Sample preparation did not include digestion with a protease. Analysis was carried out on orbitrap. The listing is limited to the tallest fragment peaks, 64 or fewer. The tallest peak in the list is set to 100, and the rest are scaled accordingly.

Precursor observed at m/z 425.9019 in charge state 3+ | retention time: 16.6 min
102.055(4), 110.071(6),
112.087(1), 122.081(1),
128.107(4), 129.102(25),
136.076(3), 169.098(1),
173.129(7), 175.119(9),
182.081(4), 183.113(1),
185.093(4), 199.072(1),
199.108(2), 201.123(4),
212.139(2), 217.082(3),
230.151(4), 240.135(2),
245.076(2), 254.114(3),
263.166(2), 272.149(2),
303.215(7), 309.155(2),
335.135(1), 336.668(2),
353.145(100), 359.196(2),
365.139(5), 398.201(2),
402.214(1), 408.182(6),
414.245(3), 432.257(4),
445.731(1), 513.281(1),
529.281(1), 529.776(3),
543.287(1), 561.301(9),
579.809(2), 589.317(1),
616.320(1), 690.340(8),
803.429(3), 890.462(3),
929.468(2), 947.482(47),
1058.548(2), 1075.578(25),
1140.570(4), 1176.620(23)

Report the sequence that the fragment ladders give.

The neutral mass is 1274.684 Da for the 3+ precursor at m/z 425.9019.

The y ions, taken from the C-terminus, build up from water plus a proton (19.018):
y1 175.119: +156.101 = R
y2 303.215: +128.096 = K
y3 432.257: +129.042 = E
y4 561.301: +129.044 = E
y5 690.340: +129.039 = E
y6 803.429: +113.089 = L/I
y7 890.462: +87.033 = S
y8 947.482: +57.020 = G
y9 1075.578: +128.096 = K
y10 1176.620: +101.042 = T
Delta (MH+ - last y): 99.07 = V

Assigned peptide VTKGSLEEEKR, theoretical mass 1274.683 Da. Caveat: nothing in these steps tells L from I.

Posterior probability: 99%
Annotated peaks: imm E = 102.055, imm R-NH3 = 112.087, a2 = 173.129, y1 = 175.119, b2-H2O = 183.113, b2 = 201.123, internal-TK-H2O = 212.139, internal-TK = 230.151, y4-H2O²⁺ = 272.149, y2 = 303.215, y5-H2O²⁺ = 336.668, y9³⁺ = 359.196, y6²⁺ = 402.214, y3-H2O = 414.245, y3 = 432.257, y7²⁺ = 445.731, y9-H2O²⁺ = 529.281, y9-NH3²⁺ = 529.776, y4-H2O = 543.287, y4 = 561.301, y10-H2O²⁺ = 579.809, y5 = 690.340, y6 = 803.429, y7 = 890.462, y8-H2O = 929.468, y8 = 947.482, y9-NH3 = 1058.548, y9 = 1075.578, y10 = 1176.620